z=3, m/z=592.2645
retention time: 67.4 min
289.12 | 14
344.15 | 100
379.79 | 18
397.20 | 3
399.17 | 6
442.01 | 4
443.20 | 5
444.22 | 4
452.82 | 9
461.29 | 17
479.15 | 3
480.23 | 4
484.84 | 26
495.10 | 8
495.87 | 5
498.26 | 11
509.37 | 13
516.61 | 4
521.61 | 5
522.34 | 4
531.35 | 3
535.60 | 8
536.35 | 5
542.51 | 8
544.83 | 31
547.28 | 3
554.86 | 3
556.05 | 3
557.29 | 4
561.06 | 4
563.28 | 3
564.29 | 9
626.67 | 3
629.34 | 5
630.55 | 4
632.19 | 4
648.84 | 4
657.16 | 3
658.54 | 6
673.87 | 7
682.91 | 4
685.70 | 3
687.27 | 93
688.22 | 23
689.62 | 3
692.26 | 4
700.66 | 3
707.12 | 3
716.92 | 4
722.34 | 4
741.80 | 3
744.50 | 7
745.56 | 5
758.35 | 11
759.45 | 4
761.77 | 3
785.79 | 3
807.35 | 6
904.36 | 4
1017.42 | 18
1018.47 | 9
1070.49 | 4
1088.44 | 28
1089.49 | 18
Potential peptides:
1. FGS(-h2o)WMTDPLAPEGDNR | 65%
2. FGSWMT(-h2o)DPLAPEGDNR | 20%
Positional isomers that this scan does not fully resolve.
Peak labels, taking the likeliest candidate: 289.12 is y2, 461.29 is y4, 687.27 is y6, 344.15 is y6++, 758.35 is y7, 379.79 is y7++, 484.84 is y9++, 542.51 is y10++, 785.79 is y14++, 692.26 is b6, 807.35 is b7, 904.36 is b8, 452.82 is b8++, 1017.42 is b9, 509.37 is b9++, 1088.44 is b10, 544.83 is b10++, 443.20 is y4-H2O, 1070.49 is b10-H2O, 688.22 is y6 13C, 759.45 is y7 13C, 1018.47 is b9 13C, 1089.49 is b10 13C

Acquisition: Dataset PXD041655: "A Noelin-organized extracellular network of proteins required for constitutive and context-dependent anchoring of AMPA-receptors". Species listed for the study: Mus musculus and Rattus norvegicus. The protease here was trypsin. Fragment ions were generated by CID. The fragment scans are low resolution (about ±0.5 m/z).